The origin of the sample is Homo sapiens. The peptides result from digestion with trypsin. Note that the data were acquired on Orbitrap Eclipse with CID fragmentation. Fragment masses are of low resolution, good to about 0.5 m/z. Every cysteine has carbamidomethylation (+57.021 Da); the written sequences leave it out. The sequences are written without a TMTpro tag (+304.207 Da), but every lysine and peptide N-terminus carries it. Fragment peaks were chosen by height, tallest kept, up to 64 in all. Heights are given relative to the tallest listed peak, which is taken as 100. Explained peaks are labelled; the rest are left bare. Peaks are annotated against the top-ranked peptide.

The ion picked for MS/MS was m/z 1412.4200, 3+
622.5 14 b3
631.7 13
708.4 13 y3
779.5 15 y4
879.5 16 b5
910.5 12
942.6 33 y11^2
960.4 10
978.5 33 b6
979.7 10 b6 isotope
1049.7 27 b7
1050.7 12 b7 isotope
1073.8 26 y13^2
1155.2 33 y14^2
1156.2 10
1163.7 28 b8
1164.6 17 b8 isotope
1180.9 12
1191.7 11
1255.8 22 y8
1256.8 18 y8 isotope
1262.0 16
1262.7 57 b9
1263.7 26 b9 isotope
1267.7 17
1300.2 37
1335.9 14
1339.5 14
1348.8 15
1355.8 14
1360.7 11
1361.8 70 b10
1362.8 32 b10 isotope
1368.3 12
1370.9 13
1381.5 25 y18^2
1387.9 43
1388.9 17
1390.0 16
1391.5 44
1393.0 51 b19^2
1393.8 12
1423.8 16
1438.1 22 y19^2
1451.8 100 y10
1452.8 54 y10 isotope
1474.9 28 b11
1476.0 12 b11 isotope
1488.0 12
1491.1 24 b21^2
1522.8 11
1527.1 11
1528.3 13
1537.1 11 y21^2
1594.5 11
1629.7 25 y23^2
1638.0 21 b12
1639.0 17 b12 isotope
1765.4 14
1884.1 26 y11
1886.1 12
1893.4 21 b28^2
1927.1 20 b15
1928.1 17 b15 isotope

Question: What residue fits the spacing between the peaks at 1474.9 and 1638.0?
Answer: The match is tyrosine (Y): gap 163.1, residue mass 163.1.

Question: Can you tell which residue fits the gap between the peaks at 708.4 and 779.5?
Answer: The distance between the peaks is 71.1, which fits the residue mass of alanine (A), 71.0.

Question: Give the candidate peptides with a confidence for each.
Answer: AFVEQVANVVLYSSDYYVKPVAM(ox)EEAQEK
Chance of being right: 99%

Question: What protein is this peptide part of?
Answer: S-arrestin (SAG, P10523), residues 243 to 271.

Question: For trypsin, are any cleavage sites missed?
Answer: No missed sites.

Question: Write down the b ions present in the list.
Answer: b3, b5, b6, b7, b8, b9, b10, b11, b12, b15, b19, b21 and b28.